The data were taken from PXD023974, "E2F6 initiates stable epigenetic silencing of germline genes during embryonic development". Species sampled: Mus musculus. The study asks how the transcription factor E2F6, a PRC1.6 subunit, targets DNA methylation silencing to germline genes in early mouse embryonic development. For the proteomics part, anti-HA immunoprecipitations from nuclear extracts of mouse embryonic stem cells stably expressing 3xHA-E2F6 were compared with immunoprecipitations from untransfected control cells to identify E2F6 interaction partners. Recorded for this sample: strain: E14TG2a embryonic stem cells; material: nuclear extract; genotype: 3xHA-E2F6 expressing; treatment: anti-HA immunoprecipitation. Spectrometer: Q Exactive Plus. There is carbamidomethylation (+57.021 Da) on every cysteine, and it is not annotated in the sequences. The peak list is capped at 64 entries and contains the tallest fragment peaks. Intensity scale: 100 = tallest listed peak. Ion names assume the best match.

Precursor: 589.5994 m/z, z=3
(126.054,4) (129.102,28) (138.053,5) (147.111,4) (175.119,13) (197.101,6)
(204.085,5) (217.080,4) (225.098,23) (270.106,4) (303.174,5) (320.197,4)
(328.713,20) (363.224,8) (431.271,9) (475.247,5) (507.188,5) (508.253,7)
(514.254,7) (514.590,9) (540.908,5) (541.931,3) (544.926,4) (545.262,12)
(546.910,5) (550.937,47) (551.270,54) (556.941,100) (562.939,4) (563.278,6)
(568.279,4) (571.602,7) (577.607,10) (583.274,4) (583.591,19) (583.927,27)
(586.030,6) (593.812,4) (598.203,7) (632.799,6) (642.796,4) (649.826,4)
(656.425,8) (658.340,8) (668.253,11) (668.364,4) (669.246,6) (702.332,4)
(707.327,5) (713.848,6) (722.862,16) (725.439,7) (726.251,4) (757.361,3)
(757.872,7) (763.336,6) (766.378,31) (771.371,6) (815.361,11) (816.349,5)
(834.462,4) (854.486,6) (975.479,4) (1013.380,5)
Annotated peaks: 197.101 [a2]; 217.080 [int. SE]; 225.098 [b2]; 303.174 [y2]; 320.197 [y5-NH3++]; 328.713 [y5++]; 363.224 [y6-H3PO4++]; 431.271 [y3]; 507.188 [b9-H3PO4++]; 556.941 [parent-H3PO4+++]; 583.591 [parent-H2O+++]; 583.927 [parent-NH3+++]; 593.812 [y10-H3PO4++]; 642.796 [y10++]; 656.425 [y5]; 658.340 [y11-H3PO4++]; 668.253 [b6]; 669.246 [b6 13C]; 707.327 [y11++]; 722.862 [y12-H3PO4++]; 725.439 [y6-H3PO4]; 763.336 [y12-NH3++]; 766.378 [y13-H3PO4++]; 815.361 [b7]; 854.486 [y7-H3PO4]; 1013.380 [b9-H3PO4]
Candidates:
1. HSEEANFES(ph)PKKRQ (confidence 0.99)
Chemical formula: C71H112N23O28P
Monoisotopic mass: 1765.7785 Da
Error: -1.2 ppm
Explained intensity: 52%
Protein: DNA-directed RNA polymerase I subunit RPA43 (Polr1f, Q78WZ7)
Organism: Mus musculus
Measured neutral mass: 1765.776 Da